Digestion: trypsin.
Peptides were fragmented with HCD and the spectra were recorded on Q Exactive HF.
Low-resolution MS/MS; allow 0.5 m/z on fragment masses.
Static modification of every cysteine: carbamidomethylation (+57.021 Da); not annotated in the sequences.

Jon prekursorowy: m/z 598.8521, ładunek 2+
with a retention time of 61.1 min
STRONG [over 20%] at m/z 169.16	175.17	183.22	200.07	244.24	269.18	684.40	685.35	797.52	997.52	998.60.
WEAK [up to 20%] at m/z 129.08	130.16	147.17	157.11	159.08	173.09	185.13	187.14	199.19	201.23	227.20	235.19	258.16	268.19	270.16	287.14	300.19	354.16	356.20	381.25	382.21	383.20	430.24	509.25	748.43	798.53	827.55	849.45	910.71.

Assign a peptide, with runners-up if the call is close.
AQSIIPGILER
Conf.: very strong, 99%

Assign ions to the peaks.
175.17 -> y1, 684.40 -> y6, 797.52 -> y7, 910.71 -> y8, 997.52 -> y9, 200.07 -> b2, 287.14 -> b3, 157.11 -> y1-H2O, 183.22 -> b2-NH3, 269.18 -> b3-H2O, 382.21 -> b4-H2O, 685.35 -> y6 iso1, 798.53 -> y7 iso1, 998.60 -> y9 iso1

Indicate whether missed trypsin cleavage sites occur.
No missed sites.

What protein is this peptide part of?
Clustered mitochondria protein homolog (CLUH, O75153), residues 484 to 494.